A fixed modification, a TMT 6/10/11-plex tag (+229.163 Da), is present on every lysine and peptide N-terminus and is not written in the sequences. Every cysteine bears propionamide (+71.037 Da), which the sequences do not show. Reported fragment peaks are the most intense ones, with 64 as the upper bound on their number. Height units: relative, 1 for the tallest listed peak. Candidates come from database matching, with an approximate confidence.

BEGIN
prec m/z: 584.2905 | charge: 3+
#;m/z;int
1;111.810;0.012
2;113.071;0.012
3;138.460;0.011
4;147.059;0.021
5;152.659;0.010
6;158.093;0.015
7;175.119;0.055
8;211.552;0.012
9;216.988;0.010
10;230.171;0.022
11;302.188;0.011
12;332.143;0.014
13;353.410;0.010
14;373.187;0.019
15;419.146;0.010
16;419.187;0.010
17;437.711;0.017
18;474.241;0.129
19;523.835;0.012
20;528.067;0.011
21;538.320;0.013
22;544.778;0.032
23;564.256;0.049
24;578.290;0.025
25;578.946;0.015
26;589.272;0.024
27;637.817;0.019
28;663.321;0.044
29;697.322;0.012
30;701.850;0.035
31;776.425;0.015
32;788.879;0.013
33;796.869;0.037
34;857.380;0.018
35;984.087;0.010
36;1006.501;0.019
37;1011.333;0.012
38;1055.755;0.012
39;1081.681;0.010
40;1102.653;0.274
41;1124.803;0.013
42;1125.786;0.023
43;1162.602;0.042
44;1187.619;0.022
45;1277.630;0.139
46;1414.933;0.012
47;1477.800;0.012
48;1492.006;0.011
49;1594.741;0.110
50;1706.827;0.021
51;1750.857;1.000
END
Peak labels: 175.119 y(1) +R, 564.256 y(4) +SQC, 663.321 y(5) +V, 1006.501 y(8) +ETL, 1162.602 y(9) +R, 1277.630 y(10) +D, 474.241 b(2) +ED, 589.272 b(3) +D, 373.187 b(4)++ +R, 437.711 b(5)++ +E, 544.778 b(7)++ +TL, 1187.619 b(8) +V, 637.817 b(9)++ +S, 701.850 b(10)++ +Q, 788.879 b(11)++ +C, 158.093 y(1)-NH3, 332.143 y(2)-NH3, 857.380 b(5)-NH3, 578.290 prec-H2O+++, 1750.857 prec, 230.171 cleaved tag
Top candidate: EDDRETLVSQCR - 99%
PTMs: only the fixed ones; Molecular formula: C67[13C]4H120N21[15N]O27S; Theoretical neutral mass: 1749.8519 Da; Precursor error: -1.2 ppm; Bond coverage: 9 of 11; Precursor neutral mass: 1749.850 Da

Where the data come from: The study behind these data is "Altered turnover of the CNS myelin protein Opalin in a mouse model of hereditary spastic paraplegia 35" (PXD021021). In terms of species, the sample is from Mus musculus. The sample: material: brain myelin; mixed conditions: wild type and FA2H knockout at 6, 13 and 17 months. Proteolytic enzyme: trypsin. For these measurements the instrument was LTQ Orbitrap Velos. Multiply charged fragments may be listed at their singly charged m/z, since the data were charge-deconvoluted.